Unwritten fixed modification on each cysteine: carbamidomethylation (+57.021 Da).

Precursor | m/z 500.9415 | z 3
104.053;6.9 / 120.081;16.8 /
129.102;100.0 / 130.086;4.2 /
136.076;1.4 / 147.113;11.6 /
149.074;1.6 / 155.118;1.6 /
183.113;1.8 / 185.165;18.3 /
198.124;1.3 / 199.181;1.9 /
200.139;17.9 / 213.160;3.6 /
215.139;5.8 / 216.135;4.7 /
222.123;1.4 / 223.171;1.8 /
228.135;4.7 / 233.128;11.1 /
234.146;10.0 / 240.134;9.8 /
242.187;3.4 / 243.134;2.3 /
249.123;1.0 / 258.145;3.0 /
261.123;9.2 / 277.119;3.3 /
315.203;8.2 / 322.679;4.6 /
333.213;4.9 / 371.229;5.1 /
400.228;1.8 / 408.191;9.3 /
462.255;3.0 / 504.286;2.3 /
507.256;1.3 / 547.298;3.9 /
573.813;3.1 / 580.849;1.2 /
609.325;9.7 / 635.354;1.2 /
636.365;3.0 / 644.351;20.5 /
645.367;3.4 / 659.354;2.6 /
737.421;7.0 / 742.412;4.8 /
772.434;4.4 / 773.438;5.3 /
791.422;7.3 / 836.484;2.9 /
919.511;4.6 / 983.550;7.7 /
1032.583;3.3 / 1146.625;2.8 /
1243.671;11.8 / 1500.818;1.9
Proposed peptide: [Acetyl]-SKPYFVKFEVSK (90%) / SK[Acetyl]PYFVKFEVSK (5%)
Modified residues: acetylation on the N-terminus
Molecular formula: C73H109N15O19
Calculated mass: 1499.8024 Da
Mass error: +0.2 ppm
Intensity explained: 58%
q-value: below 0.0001
Protein: Large ribosomal subunit protein eL8 (rpl7ae, A0A060HL12)
Protein positions: 2-13
Precursor neutral mass: 1499.803 Da
Order not shown by the fragments: S1-K2
Fragment ions for the leading candidate: {"y1-H2O": 129.10, "immonium F": 120.08, "y10": 1243.67, "y1": 147.11, "y2": 234.15, "b2-H2O": 240.13, "y5": 609.33, "int. PYF": 408.19, "y3-H2O": 315.20, "y8": 983.55, "y6": 737.42, "y3": 333.21, "y2-H2O": 216.14, "y1-NH3": 130.09, "y9²⁺": 573.81, "b2": 258.15, "y4": 462.26, "y7": 836.48, "y9": 1146.63, "int. VKFE": 504.29, "parent": 1500.82, "immonium Y": 136.08, "int. PYFV": 507.26, "int. PYFVK": 635.35}

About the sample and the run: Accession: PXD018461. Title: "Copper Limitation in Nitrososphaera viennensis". Source species: Nitrososphaera viennensis EN76. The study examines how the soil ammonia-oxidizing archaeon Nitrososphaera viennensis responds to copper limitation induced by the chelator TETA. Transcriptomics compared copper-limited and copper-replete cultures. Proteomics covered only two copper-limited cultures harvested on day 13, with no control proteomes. Enzyme: trypsin. Data acquired on Q Exactive Plus. Charge deconvolution was applied to those fragments whose charge was readable.